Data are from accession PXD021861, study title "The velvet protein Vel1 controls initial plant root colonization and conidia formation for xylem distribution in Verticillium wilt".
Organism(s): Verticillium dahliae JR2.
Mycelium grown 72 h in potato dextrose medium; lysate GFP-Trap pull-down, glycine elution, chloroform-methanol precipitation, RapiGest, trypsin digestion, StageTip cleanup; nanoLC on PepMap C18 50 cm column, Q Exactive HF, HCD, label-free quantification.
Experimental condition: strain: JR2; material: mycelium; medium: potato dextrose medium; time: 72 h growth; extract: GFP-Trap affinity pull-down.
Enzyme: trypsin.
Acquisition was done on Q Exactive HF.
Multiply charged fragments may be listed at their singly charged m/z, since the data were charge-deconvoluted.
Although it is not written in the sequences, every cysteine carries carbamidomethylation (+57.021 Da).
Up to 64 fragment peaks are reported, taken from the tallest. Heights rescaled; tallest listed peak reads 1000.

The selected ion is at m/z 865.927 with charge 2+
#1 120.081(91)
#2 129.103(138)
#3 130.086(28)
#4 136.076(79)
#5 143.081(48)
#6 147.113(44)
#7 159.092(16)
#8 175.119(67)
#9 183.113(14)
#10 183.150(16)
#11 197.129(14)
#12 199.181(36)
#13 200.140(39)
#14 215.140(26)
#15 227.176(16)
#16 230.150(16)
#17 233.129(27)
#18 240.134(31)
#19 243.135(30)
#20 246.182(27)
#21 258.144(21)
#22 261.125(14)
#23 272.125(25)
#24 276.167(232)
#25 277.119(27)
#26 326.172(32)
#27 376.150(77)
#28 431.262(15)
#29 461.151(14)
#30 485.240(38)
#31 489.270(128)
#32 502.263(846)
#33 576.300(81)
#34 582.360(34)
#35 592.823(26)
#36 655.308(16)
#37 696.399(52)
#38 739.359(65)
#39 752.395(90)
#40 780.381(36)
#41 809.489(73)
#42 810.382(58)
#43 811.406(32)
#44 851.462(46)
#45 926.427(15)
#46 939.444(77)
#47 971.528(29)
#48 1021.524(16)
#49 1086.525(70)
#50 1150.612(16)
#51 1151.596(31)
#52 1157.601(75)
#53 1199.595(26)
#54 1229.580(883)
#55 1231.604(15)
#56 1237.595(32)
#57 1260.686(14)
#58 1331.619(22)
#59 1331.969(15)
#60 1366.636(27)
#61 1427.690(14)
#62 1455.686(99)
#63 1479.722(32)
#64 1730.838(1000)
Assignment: unassigned